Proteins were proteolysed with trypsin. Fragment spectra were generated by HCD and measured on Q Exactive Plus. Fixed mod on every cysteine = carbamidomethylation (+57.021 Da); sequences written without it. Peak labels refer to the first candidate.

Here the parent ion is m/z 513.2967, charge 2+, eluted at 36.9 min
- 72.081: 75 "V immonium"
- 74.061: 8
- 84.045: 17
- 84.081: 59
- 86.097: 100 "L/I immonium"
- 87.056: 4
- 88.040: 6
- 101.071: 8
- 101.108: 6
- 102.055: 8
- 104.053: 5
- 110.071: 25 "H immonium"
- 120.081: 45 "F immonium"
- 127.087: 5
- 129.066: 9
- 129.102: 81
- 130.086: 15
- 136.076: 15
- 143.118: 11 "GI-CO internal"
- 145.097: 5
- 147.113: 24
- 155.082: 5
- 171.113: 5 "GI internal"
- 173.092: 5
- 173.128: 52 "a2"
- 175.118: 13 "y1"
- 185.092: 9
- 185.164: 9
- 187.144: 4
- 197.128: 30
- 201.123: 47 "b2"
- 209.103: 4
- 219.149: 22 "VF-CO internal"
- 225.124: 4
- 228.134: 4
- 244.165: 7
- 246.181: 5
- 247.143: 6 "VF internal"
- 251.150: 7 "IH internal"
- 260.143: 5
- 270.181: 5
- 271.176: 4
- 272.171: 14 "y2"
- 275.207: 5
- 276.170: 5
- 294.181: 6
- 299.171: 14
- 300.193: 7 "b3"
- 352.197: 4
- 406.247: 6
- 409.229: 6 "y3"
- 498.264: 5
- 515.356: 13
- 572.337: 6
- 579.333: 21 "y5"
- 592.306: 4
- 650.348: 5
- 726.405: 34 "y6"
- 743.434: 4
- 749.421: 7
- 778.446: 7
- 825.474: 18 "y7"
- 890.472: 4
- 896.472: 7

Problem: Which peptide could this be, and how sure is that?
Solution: SIVFGIHPR
Chance of being right: 99%

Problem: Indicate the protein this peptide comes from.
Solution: Schlafen family member 11 (SLFN11, Q7Z7L1), residues 863 to 871; the same sequence is also encoded elsewhere (other genes: 1).

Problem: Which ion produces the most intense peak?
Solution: The peak at m/z 86.097 is the ion L/I immonium, which here means the immonium ion of leucine or isoleucine.

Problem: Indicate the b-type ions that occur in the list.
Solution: b2 and b3.